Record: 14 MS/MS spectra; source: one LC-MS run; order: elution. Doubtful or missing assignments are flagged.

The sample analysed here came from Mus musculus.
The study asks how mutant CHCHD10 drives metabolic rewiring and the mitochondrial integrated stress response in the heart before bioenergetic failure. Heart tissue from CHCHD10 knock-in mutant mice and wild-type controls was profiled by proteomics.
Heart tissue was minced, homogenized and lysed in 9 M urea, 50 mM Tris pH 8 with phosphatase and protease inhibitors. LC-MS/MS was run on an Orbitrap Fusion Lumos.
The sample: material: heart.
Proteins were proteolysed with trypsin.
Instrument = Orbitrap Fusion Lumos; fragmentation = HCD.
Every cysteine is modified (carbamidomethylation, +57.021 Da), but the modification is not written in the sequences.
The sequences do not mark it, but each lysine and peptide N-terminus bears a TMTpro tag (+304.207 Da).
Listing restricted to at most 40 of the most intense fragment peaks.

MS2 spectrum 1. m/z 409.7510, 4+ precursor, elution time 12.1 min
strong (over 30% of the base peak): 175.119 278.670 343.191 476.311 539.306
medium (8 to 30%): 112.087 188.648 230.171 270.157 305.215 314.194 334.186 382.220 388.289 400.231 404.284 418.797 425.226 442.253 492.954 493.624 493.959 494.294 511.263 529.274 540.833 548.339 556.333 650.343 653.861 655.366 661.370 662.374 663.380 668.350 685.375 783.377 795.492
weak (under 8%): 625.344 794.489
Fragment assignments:
  175.12 y1
  556.33 y4
  278.67 y4^2
  685.38 y5
  343.19 y5^2
  404.28 b1
  418.80 b2^2
  476.31 b3^2
  540.83 b4^2
  314.19 y2-17
  442.25 y3-17
  539.31 y4-17
  270.16 y4-17^2
  668.35 y5-17
  334.19 y5-18^2
  783.38 y6-17
  382.22 internal-PQR
  511.26 internal-EPQR
  548.34 internal-KD
  112.09 immonium R-17
  305.22 tag ion
What it could be: {"VKDEPQRR": "99%"}

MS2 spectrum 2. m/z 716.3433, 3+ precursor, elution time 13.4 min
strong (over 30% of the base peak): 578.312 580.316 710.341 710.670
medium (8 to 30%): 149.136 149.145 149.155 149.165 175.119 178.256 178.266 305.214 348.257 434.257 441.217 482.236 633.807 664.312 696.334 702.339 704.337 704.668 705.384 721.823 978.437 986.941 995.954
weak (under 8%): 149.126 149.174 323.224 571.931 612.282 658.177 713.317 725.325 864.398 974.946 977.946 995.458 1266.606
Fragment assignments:
  175.12 y1
  482.24 y4
  725.33 y6
  441.22 y7^2
  721.82 y13^2
  571.93 y15^3
  434.26 b1
  705.38 b3
  1266.61 b9
  633.81 b9^2
  864.40 y7-17
  978.44 y8-18
  713.32 y13-17^2
  977.95 b15-18^2
  710.34 p-18^3
  710.67 p-17^3
  305.21 tag ion
What it could be: {"ERDQGGFGDRNEYGSR": "90%"}

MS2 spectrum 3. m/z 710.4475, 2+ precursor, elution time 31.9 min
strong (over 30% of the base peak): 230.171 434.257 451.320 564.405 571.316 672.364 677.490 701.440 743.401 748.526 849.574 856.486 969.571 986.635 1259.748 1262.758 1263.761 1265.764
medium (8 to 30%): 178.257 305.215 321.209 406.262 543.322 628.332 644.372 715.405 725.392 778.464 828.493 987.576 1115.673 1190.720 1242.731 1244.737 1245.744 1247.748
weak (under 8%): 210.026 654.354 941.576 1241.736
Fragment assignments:
  451.32 y1
  564.41 y2
  677.49 y3
  748.53 y4
  849.57 y5
  986.64 y6
  434.26 b1
  571.32 b2
  672.36 b3
  743.40 b4
  856.49 b5
  969.57 b6
  654.35 b3-18
  725.39 b4-18
  406.26 a1
  543.32 a2
  644.37 a3
  715.41 a4
  828.49 a5
  941.58 a6
  701.44 p-18^2
  305.22 tag ion
What it could be: {"EHTALLK": "99%"}

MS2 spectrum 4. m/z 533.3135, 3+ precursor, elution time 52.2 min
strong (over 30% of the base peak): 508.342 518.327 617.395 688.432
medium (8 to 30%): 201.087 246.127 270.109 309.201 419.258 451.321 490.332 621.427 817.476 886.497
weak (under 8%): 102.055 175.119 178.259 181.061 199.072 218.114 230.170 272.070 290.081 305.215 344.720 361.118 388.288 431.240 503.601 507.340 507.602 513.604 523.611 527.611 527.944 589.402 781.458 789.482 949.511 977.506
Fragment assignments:
  451.32 y1
  508.34 y2
  621.43 y3
  781.46 y4
  419.26 b1
  518.33 b2
  617.40 b3
  688.43 b4
  817.48 b5
  977.51 b6
  490.33 a2
  589.40 a3
  789.48 a5
  949.51 a6
  201.09 internal-AE
  272.07 internal-EC-18
  290.08 internal-EC
  361.12 internal-AEC
  102.06 immonium E
  305.22 tag ion
What it could be: {"NVVAECLGK": "99%"}

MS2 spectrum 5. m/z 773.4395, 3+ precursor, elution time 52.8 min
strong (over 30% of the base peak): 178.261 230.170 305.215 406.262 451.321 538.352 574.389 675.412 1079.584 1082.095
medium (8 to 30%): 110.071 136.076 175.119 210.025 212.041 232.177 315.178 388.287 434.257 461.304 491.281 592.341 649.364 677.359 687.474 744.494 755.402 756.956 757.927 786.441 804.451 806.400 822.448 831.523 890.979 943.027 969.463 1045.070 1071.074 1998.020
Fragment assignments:
  451.32 y1
  538.35 y2
  675.41 y3
  804.45 y4
  756.96 y7^2
  943.03 y10^2
  434.26 b1
  491.28 b2
  677.36 b3
  806.40 b4
  969.46 b5
  757.93 b7^2
  822.45 b8^2
  890.98 b9^2
  786.44 y4-18
  406.26 a1
  649.36 a3
  110.07 immonium H
  136.08 immonium Y
  305.22 tag ion
What it could be: {"EGWEYLKEHSK": "99%"}

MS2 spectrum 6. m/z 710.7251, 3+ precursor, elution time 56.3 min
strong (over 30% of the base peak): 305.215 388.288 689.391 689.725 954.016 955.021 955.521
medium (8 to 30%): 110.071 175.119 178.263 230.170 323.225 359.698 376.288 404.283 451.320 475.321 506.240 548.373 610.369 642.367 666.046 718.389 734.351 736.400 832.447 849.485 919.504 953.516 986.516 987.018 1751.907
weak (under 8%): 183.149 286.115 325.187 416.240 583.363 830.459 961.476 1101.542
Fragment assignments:
  175.12 y1
  506.24 y4
  734.35 y6
  961.48 y8
  404.28 b1
  642.37 b6^2
  1101.54 y10-64
  376.29 a1
  689.39 p-64^3
  305.22 tag ion
  689.73 p-64^3 M+1
What it could be: {"VKEGM[Oxidation]NIVEAMER": "90%"}

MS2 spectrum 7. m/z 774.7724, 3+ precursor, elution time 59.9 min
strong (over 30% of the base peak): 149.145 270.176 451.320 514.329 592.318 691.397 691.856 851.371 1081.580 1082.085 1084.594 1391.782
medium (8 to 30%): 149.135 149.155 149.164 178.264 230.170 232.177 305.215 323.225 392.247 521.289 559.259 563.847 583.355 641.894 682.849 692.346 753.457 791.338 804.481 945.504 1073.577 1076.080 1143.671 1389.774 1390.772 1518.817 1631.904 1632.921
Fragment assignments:
  451.32 y1
  1390.77 y9
  1518.82 y10
  1631.90 y11
  392.25 b1
  521.29 b2
  592.32 b3
  691.40 b4
  804.48 b5
  753.46 y3-17
  305.22 tag ion
  1391.78 y9 M+1
  1632.92 y11 M+1
What it could be: {"SEAVLQSSEFAVYRK": "99%"}

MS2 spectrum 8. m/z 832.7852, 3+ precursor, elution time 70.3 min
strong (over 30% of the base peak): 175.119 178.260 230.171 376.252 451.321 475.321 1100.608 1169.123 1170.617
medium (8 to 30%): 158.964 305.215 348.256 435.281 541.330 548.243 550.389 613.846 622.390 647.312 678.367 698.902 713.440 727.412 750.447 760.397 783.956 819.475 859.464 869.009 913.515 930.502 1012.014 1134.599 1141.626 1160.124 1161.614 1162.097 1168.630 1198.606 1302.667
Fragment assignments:
  451.32 y1
  550.39 y2
  435.28 y4^2
  613.85 y7^2
  678.37 y8^2
  376.25 b1
  475.32 b2
  622.39 b3
  750.45 b4
  913.52 b5
  1141.63 b7
  348.26 a1
  305.22 tag ion
What it could be: {"AVFQYIDENQDRYVK": "99%"}
Another precursor seems to contribute: QKSELSDGIAVLVGSNDR, charge 3, m/z 832.80; its peaks: y1 175.12, y5 548.24, y6 647.31, y7 760.40, y8 859.46, y9 930.50, y11 1100.61, y13 1302.67

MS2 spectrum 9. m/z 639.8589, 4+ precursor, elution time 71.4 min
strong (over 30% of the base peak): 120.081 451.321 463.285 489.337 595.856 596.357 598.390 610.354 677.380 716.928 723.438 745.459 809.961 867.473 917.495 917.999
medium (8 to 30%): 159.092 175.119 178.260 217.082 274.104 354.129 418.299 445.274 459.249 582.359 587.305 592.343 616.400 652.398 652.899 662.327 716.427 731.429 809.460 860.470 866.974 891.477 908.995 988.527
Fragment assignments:
  175.12 y1
  595.86 y11^2
  652.40 y12^2
  716.43 y13^2
  809.46 y15^2
  866.97 y16^2
  917.50 y17^2
  463.29 b2
  610.35 b3
  723.44 b4
  445.27 b2-18
  592.34 b3-18
  582.36 a3
  274.10 internal-TDG
  120.08 immonium F
  596.36 y11^2 M+1
  652.90 y12^2 M+1
  918.00 y17^2 M+1
What it could be: {"ASFITDGEQLPSPRPAPLLSR": "90%"}

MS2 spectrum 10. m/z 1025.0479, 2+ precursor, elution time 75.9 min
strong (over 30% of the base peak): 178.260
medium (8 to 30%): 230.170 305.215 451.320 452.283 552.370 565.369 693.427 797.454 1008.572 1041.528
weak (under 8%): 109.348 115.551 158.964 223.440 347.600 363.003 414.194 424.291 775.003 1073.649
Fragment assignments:
  451.32 y1
  552.37 y2
  797.45 y4
  1041.53 y6
  452.28 b1
  565.37 b2
  693.43 b3
  1008.57 b6
  424.29 a1
  305.22 tag ion
What it could be: {"FLQSLDEDNMTK": "99%"}

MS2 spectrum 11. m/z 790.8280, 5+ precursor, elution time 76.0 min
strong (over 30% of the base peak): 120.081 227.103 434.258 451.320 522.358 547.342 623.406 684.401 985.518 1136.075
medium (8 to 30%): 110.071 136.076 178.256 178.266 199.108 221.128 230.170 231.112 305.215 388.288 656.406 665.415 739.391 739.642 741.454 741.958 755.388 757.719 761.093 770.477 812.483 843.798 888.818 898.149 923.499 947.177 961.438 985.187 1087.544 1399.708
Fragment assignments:
  451.32 y1
  522.36 y2
  623.41 y3
  770.48 y4
  434.26 b1
  547.34 b2
  684.40 b3
  761.09 b15^3
  843.80 b17^3
  898.15 b18^3
  947.18 b19^3
  985.52 b20^3
  656.41 a3
  199.11 internal-PE-28
  227.10 internal-PE
  110.07 immonium H
  120.08 immonium F
  136.08 immonium Y
  305.22 tag ion
What it could be: {"EIHPPFKPATGRPEDTFYFDPEFTAK": "90%"}

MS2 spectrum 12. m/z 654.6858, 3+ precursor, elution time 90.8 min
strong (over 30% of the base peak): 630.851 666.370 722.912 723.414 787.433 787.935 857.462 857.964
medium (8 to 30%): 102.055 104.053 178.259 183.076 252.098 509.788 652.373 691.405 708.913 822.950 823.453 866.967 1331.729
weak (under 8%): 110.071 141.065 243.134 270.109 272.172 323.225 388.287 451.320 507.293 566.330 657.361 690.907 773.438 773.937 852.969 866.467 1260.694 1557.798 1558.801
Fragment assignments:
  1260.69 b9
  1331.73 b10
  102.06 y1-18
What it could be: {"TTPPSVYPLAPGSAAQT": "60%", "something else": "40%"}

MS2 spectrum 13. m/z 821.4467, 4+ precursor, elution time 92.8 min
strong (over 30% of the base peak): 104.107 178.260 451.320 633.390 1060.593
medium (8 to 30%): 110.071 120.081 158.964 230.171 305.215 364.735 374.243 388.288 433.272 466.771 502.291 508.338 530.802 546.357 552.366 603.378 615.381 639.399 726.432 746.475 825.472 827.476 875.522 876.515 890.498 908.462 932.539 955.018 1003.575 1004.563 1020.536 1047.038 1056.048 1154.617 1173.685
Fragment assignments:
  451.32 y1
  552.37 y2
  639.40 y3
  726.43 y4
  827.48 y5
  825.47 y9^2
  433.27 b1
  546.36 b2
  633.39 b3
  746.48 b4
  875.52 b5
  932.54 b6
  1003.58 b7
  1060.59 b8
  1173.69 b9
  1047.04 y13-17^2
  615.38 b3-18
  120.08 immonium F
  305.22 tag ion
What it could be: {"QLSLEGAGLAMEEFKENTSSTK": "99%"}

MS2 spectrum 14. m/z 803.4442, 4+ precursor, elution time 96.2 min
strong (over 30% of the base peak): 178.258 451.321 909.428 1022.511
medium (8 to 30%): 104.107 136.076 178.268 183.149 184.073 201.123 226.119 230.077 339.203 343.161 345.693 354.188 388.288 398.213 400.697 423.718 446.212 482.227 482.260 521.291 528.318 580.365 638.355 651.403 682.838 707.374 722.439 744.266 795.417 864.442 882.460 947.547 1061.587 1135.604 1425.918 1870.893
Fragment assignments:
  451.32 y1
  580.37 y2
  651.40 y3
  722.44 y4
  947.55 y6
  1061.59 y7
  795.42 b6
  882.46 b7
  864.44 b7-18
What it could be: {"SSGTASSVAFTPLQGLEIVNPQAAEK": "90%"}